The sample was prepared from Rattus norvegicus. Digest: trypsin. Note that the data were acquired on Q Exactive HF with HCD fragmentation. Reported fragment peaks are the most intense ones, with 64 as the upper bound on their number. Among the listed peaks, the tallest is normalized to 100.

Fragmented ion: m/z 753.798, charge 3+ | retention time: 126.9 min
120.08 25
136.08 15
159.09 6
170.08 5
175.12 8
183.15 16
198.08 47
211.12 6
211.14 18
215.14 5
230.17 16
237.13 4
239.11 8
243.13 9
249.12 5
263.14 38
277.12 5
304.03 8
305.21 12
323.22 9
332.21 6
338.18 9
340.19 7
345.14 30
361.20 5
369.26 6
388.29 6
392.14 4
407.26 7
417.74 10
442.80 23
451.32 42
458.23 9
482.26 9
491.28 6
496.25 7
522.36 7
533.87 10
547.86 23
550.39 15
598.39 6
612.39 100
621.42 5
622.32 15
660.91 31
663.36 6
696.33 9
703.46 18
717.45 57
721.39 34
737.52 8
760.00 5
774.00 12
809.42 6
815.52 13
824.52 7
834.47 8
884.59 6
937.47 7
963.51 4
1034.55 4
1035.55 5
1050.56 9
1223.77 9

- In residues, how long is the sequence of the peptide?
  Residue count: 14.

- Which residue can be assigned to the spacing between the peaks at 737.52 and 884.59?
  The residue matching the gap of 147.07 is phenylalanine (F), residue mass 147.07.

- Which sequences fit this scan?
  [TMTpro]-K[TMTpro]FPLEPLITHVLPF
Reliability: 0.99
Other candidates: none found

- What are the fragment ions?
  120.08 -> immonium F; 183.15 -> internal PL-CO; 211.12 -> internal TH-CO; 211.14 -> internal PL; 215.14 -> internal IT; 237.13 -> internal HV; 239.11 -> internal TH; 243.13 -> internal LE; 263.14 -> y2; 305.21 -> intact tag; 338.18 -> internal THV; 340.19 -> internal PLE; 369.26 -> b1^2; 442.80 -> b2^2; 547.86 -> b4^2; 612.39 -> b5^2; 660.91 -> b6^2; 717.45 -> b7^2; 737.52 -> b1; 774.00 -> b8^2; 815.52 -> b9-H2O^2; 824.52 -> b9^2; 884.59 -> b2; 1223.77 -> b5